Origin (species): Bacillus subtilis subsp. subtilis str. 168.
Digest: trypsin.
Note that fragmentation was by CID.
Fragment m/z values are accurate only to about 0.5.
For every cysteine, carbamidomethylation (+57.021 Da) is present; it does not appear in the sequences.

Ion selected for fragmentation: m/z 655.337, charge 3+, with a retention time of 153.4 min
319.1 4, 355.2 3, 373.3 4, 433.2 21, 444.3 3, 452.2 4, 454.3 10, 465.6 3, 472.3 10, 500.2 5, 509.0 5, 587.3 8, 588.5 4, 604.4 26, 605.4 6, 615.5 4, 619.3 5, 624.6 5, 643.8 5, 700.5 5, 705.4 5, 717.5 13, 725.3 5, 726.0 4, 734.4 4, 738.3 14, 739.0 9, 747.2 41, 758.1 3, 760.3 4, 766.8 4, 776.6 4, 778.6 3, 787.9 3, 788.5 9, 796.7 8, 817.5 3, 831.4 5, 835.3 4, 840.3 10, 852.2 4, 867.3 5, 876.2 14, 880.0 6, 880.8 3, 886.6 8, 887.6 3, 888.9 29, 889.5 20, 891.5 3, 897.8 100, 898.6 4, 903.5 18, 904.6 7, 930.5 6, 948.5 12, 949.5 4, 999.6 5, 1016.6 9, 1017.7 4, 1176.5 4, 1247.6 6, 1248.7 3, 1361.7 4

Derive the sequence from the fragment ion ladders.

Taking the precursor at m/z 655.337 with its charge of 3+, we get a neutral mass of 1962.989 Da.

The y-ion series, read from the C-terminus, with a start of 19.018 (water plus a proton):
y(n) 319.1: +300.1 = perhaps H + Y, or N + W (order unknown)
y(n) 433.2: +114.1 = N
y(n) 604.4: +171.2 = perhaps G + N (order unknown)
y(n) 717.5: +113.1 = L/I
y(n) 788.5: +71.0 = A
y(n) 903.5: +115.0 = D
y(n) 1016.6: +113.1 = L/I
Remainder from the last y ion to MH+: 947.4 = a gap of unknown composition

Here is the b series, read from the N-terminus and starting from a proton (1.007):
b(n) 373.3: +372.3 = possibly W + W
b(n) 472.3: +99.0 = V
b(n) 619.3: +147.0 = F
b(n) 734.4: +115.1 = D
b(n) 835.3: +100.9 = T
b(n) 948.5: +113.2 = L/I
b(n) 1247.6: +299.1 = perhaps L/I + W (order unknown)

Result: [gap 372.3]VFDTLLDAL[gap 171.2]N[gap 300.1], incomplete where a mass is shown. Leu and Ile weigh the same, so both are written L.

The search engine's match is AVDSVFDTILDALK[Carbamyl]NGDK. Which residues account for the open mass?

Gap 372.3 -> AVDS (372.164)
Gap 171.2 -> K[Carbamyl] (171.101)
Gap 300.1 -> GDK (300.143)
Peptide mass: 1962.990 Da (calculated).

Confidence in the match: 90%
Peak identities: {"319.1": "y3", "355.2": "b4-H2O", "373.3": "b4", "433.2": "y4", "444.3": "a5", "454.3": "b5-H2O", "472.3": "b5", "509.0": "y9++", "587.3": "y5-NH3", "604.4": "y5", "605.4": "y5 M+1", "619.3": "b6", "700.5": "y6-NH3", "717.5": "y6", "734.4": "b7", "747.2": "y13++", "788.5": "y7", "796.7": "y14++", "817.5": "b8-H2O", "835.3": "b8", "840.3": "y15++", "897.8": "y16++", "903.5": "y8", "904.6": "y8 M+1", "930.5": "b9-H2O", "948.5": "b9", "949.5": "b9 M+1", "1016.6": "y9", "1017.7": "y9 M+1", "1247.6": "b12", "1248.7": "b12 M+1"}